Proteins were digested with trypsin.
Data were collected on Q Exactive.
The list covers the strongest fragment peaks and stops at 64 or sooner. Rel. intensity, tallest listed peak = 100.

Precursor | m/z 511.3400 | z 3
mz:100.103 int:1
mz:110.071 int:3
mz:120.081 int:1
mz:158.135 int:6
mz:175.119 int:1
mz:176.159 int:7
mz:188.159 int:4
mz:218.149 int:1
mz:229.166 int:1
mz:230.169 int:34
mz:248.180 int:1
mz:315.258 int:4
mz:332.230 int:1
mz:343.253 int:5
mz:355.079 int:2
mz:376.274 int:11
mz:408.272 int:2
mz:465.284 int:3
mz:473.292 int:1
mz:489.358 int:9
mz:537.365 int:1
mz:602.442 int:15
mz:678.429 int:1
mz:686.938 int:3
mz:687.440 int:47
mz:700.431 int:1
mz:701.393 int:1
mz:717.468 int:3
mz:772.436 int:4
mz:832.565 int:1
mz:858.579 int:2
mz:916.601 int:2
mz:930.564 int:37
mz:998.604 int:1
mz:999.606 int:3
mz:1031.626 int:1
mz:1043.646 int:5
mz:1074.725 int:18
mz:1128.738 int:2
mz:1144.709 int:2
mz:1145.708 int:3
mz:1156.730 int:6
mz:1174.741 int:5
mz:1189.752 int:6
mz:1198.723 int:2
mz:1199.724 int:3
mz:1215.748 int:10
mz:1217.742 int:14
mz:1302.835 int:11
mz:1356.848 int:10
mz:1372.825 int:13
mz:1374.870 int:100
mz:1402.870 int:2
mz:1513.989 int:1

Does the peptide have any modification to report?
Yes, record a TMT 6/10/11-plex tag on the N-terminus, a TMT 6/10/11-plex tag on K3 and a TMT 6/10/11-plex tag on K7.

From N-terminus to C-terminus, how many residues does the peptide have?
Length: 7 residues.

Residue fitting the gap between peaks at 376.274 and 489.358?
Measured gap 113.084 versus residue mass 113.084: a match to leucine or isoleucine (L/I).

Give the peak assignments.
230.169 (tag ion), 315.258 (a1), 343.253 (b1), 376.274 (y1), 408.272 (b3++), 489.358 (y2), 602.442 (y3), 717.468 (y4), 930.564 (b4), 1043.646 (b5), 1074.725 (y5), 1128.738 (a6), 1156.730 (b6), 1189.752 (y6)

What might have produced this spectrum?
  (+229.16)-LDK(+229.16)DILK(+229.16) (0.99)

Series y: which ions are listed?
y1, y2, y3, y4, y5 and y6.

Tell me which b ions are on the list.
b1, b3, b4, b5 and b6.